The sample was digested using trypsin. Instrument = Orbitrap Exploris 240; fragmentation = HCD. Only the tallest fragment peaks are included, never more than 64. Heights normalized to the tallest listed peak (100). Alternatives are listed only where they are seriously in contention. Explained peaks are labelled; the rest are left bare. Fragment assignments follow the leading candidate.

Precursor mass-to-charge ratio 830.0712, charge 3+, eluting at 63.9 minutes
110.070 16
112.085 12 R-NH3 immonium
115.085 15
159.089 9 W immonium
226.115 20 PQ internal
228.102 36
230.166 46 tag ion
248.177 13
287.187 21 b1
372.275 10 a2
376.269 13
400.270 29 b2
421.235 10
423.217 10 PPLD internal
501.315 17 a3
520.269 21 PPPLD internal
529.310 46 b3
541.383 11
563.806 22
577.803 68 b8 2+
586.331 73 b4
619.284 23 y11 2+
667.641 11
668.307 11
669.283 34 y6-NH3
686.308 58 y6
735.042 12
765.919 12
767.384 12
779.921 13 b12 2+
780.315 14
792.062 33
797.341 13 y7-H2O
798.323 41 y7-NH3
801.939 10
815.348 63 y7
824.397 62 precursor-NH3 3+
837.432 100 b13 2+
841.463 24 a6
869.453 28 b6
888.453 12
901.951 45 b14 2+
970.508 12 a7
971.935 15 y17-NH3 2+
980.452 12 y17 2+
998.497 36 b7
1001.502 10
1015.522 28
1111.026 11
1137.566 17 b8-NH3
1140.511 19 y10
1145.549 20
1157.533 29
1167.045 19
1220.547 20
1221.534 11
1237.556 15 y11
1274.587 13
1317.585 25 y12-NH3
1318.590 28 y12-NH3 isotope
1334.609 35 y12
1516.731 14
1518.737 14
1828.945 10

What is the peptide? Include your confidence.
{"[TMT6plex]-GLEGPWERPPPLDEPQRDGN": "99%"}

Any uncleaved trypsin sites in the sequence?
Missed cleavages: 1; C-terminal to R17.

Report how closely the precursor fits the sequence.
The computed m/z is 830.0855; the error is therefore -17.2 ppm.